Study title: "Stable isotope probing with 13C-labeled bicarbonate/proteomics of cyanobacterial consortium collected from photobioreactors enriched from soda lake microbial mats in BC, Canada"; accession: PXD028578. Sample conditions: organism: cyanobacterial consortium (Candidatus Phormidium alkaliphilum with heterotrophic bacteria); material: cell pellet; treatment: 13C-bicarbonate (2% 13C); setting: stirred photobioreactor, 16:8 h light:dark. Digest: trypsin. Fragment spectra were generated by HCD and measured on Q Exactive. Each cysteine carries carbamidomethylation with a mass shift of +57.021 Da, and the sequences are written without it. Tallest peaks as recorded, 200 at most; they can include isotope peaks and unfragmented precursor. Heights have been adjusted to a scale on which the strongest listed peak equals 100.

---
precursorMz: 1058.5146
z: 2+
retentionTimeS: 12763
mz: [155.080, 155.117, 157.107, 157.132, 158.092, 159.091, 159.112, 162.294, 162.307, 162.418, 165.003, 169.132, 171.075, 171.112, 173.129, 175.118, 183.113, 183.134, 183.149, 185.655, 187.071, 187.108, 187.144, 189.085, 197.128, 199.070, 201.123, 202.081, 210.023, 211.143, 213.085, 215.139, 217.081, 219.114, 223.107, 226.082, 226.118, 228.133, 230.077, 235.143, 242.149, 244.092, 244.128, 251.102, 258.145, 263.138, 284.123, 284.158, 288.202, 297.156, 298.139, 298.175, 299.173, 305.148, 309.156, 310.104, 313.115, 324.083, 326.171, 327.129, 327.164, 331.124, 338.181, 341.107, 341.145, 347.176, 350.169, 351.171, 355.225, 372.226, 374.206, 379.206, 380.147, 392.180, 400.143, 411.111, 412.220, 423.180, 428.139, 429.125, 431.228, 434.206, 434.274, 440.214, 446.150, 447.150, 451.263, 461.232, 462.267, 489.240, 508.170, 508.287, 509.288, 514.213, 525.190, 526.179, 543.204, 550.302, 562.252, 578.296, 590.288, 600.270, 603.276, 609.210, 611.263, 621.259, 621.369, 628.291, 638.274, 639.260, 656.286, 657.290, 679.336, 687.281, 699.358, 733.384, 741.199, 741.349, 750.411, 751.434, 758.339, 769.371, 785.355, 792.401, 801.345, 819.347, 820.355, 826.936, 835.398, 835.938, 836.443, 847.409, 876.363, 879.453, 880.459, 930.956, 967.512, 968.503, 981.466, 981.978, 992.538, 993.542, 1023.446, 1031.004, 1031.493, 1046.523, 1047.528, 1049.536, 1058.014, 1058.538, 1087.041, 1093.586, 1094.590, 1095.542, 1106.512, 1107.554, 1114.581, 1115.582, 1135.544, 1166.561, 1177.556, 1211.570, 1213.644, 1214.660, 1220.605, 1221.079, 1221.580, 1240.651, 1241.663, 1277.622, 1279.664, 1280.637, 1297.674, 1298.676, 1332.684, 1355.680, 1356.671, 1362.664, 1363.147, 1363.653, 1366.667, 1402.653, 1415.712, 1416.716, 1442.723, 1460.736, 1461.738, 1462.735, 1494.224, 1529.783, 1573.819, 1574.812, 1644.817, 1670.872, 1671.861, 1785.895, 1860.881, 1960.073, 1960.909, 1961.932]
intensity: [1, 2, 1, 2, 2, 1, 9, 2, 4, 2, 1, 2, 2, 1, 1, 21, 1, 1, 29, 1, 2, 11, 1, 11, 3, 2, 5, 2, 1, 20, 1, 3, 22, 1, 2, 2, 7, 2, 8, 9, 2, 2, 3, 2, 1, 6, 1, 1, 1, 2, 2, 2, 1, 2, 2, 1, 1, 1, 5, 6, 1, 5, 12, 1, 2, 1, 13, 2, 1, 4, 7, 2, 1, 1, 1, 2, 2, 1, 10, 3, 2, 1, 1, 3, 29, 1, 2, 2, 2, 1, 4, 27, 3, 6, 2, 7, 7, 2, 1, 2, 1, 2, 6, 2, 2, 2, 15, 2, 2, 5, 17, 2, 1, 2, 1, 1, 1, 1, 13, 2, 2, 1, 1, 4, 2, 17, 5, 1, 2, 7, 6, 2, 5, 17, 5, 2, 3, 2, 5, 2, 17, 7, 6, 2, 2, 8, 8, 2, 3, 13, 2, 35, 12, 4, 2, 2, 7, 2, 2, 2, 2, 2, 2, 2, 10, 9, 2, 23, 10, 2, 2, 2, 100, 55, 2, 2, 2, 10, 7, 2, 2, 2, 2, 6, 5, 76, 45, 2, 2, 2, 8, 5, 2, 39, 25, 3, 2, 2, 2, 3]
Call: SENDPIYGFTLEEIGLYR
Posterior probability: 99%
Elemental formula: C96H142N22O32 | Theoretical neutral mass: 2115.0161 Da | Error: -0.7 ppm | Share of listed intensity explained: 69% | Bond coverage: 16 of 17 | Neutral mass: 2115.015 Da | Order not shown by the fragments: S1-E2
Fragment ions: 175.118 y(1), 338.181 y(2), 451.263 y(3), 508.287 y(4), 621.369 y(5), 750.411 y(6), 879.453 y(7), 992.538 y(8), 1093.586 y(9), 1240.651 y(10), 1297.674 y(11), 1460.736 y(12), 1573.819 y(13), 1670.872 y(14), 835.938 y(14)++, 1785.895 y(15), 217.081 b(2), 331.124 b(3), 446.150 b(4), 543.204 b(5), 656.286 b(6), 819.347 b(7), 876.363 b(8), 1023.446 b(9), 157.107 y(1)-H2O, 158.092 y(1)-NH3, 733.384 y(6)-NH3, 1279.664 y(11)-H2O, 1280.637 y(11)-NH3, 1442.723 y(12)-H2O, 826.936 y(14)-H2O++, 199.070 b(2)-H2O, 313.115 b(3)-H2O, 428.139 b(4)-H2O, 429.125 b(4)-NH3, 525.190 b(5)-H2O, 526.179 b(5)-NH3, 638.274 b(6)-H2O, 639.260 b(6)-NH3, 801.345 b(7)-H2O, 189.085 a(2), 628.291 a(6), 171.112 int. IG, 183.149 int. PI-CO, 187.144 int. TL-CO, 197.128 int. TL-H2O, 202.081 int. ND-CO, 211.143 int. PI, 213.085 int. DP, 215.139 int. TL, 226.082 int. EN-H2O, 230.077 int. ND, 244.092 int. EN, 326.171 int. DPI, 327.129 int. NDP, 374.206 int. PIY, 431.228 int. PIYG, 440.214 int. NDPI, 578.296 int. PIYGF, 447.150 b(4) M+1, 509.288 y(4) M+1, 657.290 b(6) M+1, 820.355 b(7) M+1, 836.443 y(14)++ M+1, 880.459 y(7) M+1, 993.542 y(8) M+1, 1094.590 y(9) M+1, 1241.663 y(10) M+1, 1298.676 y(11) M+1, 1461.738 y(12) M+1, 1462.735 y(12) M+2, 1574.812 y(13) M+1